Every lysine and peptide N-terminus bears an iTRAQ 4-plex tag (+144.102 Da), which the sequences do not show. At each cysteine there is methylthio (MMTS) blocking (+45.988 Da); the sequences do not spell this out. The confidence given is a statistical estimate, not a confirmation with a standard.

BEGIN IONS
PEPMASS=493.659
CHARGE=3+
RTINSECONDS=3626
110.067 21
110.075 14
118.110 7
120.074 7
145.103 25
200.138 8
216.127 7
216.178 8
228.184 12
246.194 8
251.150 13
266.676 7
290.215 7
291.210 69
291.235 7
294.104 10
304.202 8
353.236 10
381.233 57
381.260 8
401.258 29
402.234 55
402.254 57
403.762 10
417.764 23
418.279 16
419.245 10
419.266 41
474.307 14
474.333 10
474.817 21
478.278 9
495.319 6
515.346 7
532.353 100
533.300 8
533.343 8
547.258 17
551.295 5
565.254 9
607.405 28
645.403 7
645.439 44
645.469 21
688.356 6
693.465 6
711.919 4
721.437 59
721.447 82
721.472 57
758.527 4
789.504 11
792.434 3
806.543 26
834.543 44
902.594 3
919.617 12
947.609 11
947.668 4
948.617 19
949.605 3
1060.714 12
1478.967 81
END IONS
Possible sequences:
1. VHLLNILIQK, 0.99
Theoretical neutral mass: 1477.9588 Da; Share of listed intensity explained: 51%; Backbone bonds with an ion: 7 of 9; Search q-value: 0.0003
Explained peaks: 216.18 = a1, 251.15 = internal HL, 266.68 = y3++, 291.21 = y1, 304.20 = b4++, 353.24 = a2, 381.23 = b2, 401.26 = y2-H2O, 402.25 = y2-NH3, 417.76 = b6++, 419.27 = y2, 474.31 = b7++, 532.35 = y3, 607.41 = b4, 645.44 = y4, 721.45 = b5, 758.53 = y5, 834.54 = b6, 919.62 = a7, 947.61 = b7, 1060.71 = b8

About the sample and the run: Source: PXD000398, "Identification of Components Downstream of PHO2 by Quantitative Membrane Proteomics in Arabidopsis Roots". Species of origin: Arabidopsis thaliana. Conditions of this sample: material: root; fraction: SCX fraction 48. Digestion of the proteins employed trypsin. Spectrometer: TripleTOF 5600.